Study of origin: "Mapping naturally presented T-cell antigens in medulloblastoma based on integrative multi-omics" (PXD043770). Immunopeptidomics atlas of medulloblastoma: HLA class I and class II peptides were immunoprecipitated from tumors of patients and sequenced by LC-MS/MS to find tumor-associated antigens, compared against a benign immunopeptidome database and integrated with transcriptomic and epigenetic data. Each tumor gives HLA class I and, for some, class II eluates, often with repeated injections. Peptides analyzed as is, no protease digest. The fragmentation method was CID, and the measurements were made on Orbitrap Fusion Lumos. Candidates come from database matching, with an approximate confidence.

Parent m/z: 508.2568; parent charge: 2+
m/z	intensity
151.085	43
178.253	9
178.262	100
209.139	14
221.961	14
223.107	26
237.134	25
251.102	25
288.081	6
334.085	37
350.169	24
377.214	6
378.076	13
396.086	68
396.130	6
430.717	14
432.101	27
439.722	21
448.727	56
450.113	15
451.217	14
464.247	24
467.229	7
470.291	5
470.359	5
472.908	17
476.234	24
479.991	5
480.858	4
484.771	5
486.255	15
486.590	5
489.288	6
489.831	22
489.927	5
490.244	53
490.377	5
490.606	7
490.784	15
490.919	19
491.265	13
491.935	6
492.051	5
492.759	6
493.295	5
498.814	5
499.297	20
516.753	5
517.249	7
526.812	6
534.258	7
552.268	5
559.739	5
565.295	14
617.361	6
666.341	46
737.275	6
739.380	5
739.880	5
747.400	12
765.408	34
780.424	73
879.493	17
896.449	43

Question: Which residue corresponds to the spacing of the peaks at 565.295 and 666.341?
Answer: Measured gap 101.046 versus residue mass 101.048: a match to threonine (T).

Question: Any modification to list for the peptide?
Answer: No modification to report.

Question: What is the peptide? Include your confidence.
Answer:
1) SYVTTSTRT - confident, 99%

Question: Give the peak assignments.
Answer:
| m/z | ion |
|---|---|
| 377.21 | y3 +TRT |
| 464.25 | y4 +S |
| 565.30 | y5 +T |
| 666.34 | y6 +T |
| 765.41 | y7 +V |
| 251.10 | b2 +SY |
| 350.17 | b3 +V |
| 451.22 | b4 +T |
| 552.27 | b5 +T |
| 896.45 | b8 +STR |
| 448.73 | b8++ |
| 747.40 | y7-H2O |
| 534.26 | b5-H2O |
| 439.72 | b8-H2O++ |
| 223.11 | a2 |

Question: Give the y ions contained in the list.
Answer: y3, y4, y5, y6 and y7.

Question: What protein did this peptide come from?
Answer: Vimentin (VIM, P08670), residues 29 to 37.

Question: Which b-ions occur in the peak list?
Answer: b2, b3, b4, b5 and b8.

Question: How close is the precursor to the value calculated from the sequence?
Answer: The theoretical m/z is 508.2564, which gives an error of +0.8 ppm.